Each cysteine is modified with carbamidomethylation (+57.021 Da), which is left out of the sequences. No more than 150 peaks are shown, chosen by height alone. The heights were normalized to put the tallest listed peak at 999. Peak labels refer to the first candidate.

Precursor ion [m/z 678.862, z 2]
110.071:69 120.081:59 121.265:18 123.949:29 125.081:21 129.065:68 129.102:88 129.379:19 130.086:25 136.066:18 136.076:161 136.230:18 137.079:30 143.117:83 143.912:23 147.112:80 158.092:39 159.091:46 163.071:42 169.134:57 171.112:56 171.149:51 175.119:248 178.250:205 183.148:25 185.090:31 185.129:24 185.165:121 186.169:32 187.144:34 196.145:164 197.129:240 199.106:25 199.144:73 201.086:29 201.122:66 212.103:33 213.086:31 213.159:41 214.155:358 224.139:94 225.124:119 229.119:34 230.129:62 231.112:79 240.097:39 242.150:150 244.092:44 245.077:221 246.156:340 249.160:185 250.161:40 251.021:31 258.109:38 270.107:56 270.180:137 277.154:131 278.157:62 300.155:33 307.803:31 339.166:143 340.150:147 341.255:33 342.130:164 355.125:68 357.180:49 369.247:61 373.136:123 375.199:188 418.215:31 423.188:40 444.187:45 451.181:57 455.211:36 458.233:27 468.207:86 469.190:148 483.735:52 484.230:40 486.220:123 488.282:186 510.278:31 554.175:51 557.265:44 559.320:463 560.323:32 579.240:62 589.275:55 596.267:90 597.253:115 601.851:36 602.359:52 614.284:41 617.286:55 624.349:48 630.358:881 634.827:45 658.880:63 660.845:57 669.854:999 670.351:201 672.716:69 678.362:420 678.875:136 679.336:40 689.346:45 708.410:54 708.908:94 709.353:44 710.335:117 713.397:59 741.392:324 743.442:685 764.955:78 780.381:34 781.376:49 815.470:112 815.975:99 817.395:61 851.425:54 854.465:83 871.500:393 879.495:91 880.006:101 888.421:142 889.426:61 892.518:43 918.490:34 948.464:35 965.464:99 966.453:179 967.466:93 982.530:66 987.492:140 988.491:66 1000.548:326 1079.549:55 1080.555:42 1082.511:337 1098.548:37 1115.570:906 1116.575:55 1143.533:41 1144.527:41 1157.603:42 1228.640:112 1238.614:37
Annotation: 175.12 [y1 +R], 246.16 [y2 +A], 375.20 [y3 +E], 488.28 [y4 +I], 559.32 [y5 +A], 630.36 [y6 +A], 743.44 [y7 +L], 871.50 [y8 +Q], 1000.55 [y9 +E], 1115.57 [y10 +D], 242.15 [b2 +QL], 357.18 [b3 +D], 486.22 [b4 +E], 614.28 [b5 +Q], 982.53 [b9], 158.09 [y1-NH3], 1098.55 [y10-NH3], 224.14 [b2-H2O], 225.12 [b2-NH3], 339.17 [b3-H2O], 340.15 [b3-NH3], 468.21 [b4-H2O], 469.19 [b4-NH3], 596.27 [b5-H2O], 597.25 [b5-NH3], 709.35 [b6-H2O], 710.34 [b6-NH3], 781.38 [b7-NH3], 851.43 [b8-H2O], 214.16 [a2], 669.85 [parent-H2O²⁺], 185.13 [int(LA)], 201.09 [int(EA)], 201.12 [int(LD-CO)], 229.12 [int(LD)], 240.10 [int(EQ-H2O)], 245.08 [int(DE)], 258.11 [int(EQ)], 355.13 [int(DEQ-H2O)], 373.14 [int(DEQ)], 560.32 [y5 M+1], 670.35 [parent-H2O²⁺ M+1], 1116.58 [y10 M+1]
First choice: QLDEQLAAIEAR (confidence 0.99)
Monoisotopic mass: 1355.7045 Da | Cleavages seen: 10 of 11 | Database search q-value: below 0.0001 | Protein match: DNA topoisomerase I (Moth_0675, Q2RKN9) | Species: Moorella thermoacetica | Order taken from the database: Q1-L2
Further peaks fit a co-eluting peptide: VVAVVAEVMPEGR, 2+, precursor 678.38. Ions: 199.14 [b2], 270.18 [b3], 458.23 [y4], 589.28 [y5], 888.42 [y8], 987.49 [y9], 1157.60 [y11]

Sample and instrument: Derived from Moorella thermoacetica ATCC 39073. The sample: strain: ATCC 39073. The proteins were cleaved with trypsin. The mass spectrometer used was Orbitrap Fusion Lumos, with HCD as the fragmentation method.